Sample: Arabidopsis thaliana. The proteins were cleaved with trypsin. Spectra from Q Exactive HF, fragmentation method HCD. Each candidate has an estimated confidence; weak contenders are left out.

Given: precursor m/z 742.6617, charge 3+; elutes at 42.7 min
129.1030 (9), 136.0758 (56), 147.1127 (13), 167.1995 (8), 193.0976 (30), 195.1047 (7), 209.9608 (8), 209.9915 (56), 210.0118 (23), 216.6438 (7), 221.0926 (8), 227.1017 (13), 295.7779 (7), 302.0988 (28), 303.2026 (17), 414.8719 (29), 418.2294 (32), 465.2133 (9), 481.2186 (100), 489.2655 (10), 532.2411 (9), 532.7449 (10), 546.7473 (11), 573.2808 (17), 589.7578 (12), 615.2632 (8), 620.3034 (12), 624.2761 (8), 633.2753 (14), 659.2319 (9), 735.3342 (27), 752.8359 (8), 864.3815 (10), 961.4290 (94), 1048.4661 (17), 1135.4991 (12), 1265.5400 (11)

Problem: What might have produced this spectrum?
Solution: {"GYSHKPEEYSSPEDMAN[Deamidated]GVK": "firm"}

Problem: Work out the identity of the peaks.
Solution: 147.1127 (y1 +K), 303.2026 (y3 +GV), 418.2294 (y4 +N[Deamidated]), 489.2655 (y5 +A), 620.3034 (y6 +M), 735.3342 (y7 +D), 864.3815 (y8 +E), 961.4290 (y9 +P), 481.2186 (y9++), 1048.4661 (y10 +S), 1135.4991 (y11 +S), 221.0926 (b2 +GY), 573.2808 (b5 +SHK), 589.7578 (b10++), 1265.5400 (b11 +S), 633.2753 (b11++), 129.1030 (y1-H2O), 624.2761 (b11-H2O++), 193.0976 (a2), 227.1017 (internal-PE), 659.2319 (internal-PEDMAN[Deamidated]), 136.0758 (imm. Y)

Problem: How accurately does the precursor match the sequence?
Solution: The theoretical m/z is 742.6600, which gives an error of +2.2 ppm.

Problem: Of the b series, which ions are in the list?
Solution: b2, b5, b10 and b11.

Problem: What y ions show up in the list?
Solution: y1, y3, y4, y5, y6, y7, y8, y9, y10 and y11.

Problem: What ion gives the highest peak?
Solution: It is y9++ at m/z 481.2186: the last 9 residues (PEDMANGVK), charge 2+.